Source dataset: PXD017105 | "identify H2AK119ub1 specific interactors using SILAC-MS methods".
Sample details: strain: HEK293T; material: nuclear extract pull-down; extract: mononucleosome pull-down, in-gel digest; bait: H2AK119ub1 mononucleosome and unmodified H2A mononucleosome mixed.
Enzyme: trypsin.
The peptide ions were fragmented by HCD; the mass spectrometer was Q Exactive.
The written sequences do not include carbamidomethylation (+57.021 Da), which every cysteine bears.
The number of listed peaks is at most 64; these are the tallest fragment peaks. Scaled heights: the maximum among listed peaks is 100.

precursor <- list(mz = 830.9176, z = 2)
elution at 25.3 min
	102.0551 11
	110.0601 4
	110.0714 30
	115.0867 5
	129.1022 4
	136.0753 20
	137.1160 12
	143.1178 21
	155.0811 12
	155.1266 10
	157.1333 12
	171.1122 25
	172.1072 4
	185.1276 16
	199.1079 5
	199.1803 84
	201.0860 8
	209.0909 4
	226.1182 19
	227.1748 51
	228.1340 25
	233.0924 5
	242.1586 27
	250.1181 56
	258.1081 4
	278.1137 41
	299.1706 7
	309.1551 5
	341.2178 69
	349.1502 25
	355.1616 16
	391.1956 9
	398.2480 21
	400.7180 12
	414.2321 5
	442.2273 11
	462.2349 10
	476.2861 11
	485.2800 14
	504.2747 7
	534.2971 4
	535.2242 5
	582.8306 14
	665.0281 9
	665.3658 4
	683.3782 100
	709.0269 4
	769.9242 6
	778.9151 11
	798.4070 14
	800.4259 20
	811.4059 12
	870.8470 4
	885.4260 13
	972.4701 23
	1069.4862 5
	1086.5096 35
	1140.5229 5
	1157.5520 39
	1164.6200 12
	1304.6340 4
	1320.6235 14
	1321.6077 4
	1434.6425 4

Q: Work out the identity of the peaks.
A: 155.13 [y1], 242.16 [y2], 398.25 [y4], 485.28 [y5], 683.38 [y7], 798.41 [y8], 972.47 [y10], 1086.51 [y11], 1157.55 [y12], 1434.64 [y14], 227.17 [b2], 341.22 [b3], 137.12 [y1-H2O], 665.37 [y7-H2O], 391.20 [y8-NH3 2+], 1069.49 [y11-NH3], 1140.52 [y12-NH3], 199.18 [a2], 171.11 [PT-CO internal], 199.11 [PT internal], 228.13 [IN internal], 250.12 [NY-CO internal], 278.11 [NY internal], 349.15 [NYA internal], 442.23 [PTSGV internal], 462.23 [INYA internal], 136.08 [imm Y]

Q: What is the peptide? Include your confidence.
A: IINYANSSDPTSGVSK[+8.0142], probability 0.99

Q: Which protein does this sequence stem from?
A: Tigger transposable element-derived protein 2 (TIGD2, Q4W5G0), residues 52 to 67.

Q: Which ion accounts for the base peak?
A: The peak at m/z 683.3782 is assigned to y7, which represents the last 7 residues (PTSGVSK), charge 1+.

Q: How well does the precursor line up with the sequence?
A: Calculated m/z 830.9170 implies an error of +0.7 ppm.